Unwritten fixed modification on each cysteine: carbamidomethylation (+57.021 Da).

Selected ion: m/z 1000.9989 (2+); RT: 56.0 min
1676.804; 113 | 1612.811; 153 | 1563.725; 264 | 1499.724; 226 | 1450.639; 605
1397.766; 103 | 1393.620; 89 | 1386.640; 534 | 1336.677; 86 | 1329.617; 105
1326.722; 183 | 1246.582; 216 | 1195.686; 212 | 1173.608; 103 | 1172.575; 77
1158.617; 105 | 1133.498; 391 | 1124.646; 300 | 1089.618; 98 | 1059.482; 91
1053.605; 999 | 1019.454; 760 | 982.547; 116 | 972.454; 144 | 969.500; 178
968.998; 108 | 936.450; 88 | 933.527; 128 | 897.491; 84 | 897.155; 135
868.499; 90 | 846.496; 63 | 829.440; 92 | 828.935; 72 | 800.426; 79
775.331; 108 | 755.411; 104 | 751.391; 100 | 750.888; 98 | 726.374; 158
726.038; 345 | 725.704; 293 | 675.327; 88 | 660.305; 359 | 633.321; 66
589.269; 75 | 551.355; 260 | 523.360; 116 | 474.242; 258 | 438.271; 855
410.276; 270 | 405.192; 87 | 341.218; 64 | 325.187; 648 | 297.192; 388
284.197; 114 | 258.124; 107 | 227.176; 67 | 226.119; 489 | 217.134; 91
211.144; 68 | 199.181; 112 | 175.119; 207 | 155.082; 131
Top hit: PGAVLIGM(ox)LNPFDADNNAR
Confidence in the match: 99%
Runners-up: nothing close
Modified residues: oxidation on M8
Calculated mass: 1999.9786 Da
From protein: NAD(P) transhydrogenase subunit alpha part 1 (pntAa3, Q0K718)
Residues: 85-103
Taxon: Cupriavidus necator
Neutral mass: 1999.983 Da
Residues whose order the peaks leave open: P1-G2, P11-F12, N16-A18
Interpreted peaks: 155.082 b2, 175.119 y1, 199.181 LI-CO internal, 226.119 b3, 227.176 LI internal, 284.197 AVL internal, 297.192 a4, 325.187 b4, 341.218 GAVL internal, 410.276 a5, 438.271 b5, 474.242 y4, 523.360 a6, 551.355 b6, 589.269 y5, 660.305 y6, 755.411 b8, 775.331 y7, 868.499 b9, 968.998 precursor-CH4SO++, 969.500 precursor-CH4SO++ M+1, 982.547 b10, 1019.454 y9, 1133.498 y10, 1246.582 y11, 1329.617 y12-CH4SO, 1386.640 y13-CH4SO, 1393.620 y12, 1450.639 y13, 1499.724 y14-CH4SO, 1563.725 y14, 1612.811 y15-CH4SO, 1676.804 y15

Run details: Sample species: Cupriavidus necator H16. The study asks how the chemolithoautotroph Cupriavidus necator H16 allocates its proteome across growth conditions. Cells were grown in chemostats limited by fructose, formate, succinate or ammonium, with the dilution (growth) rate raised stepwise from 0.05 to 0.25 per hour. Steady-state proteomes were quantified label-free and used to constrain a resource balance analysis model. The protein sample was treated with trypsin for digestion. The spectra come from Q Exactive HF, and fragmentation was by HCD.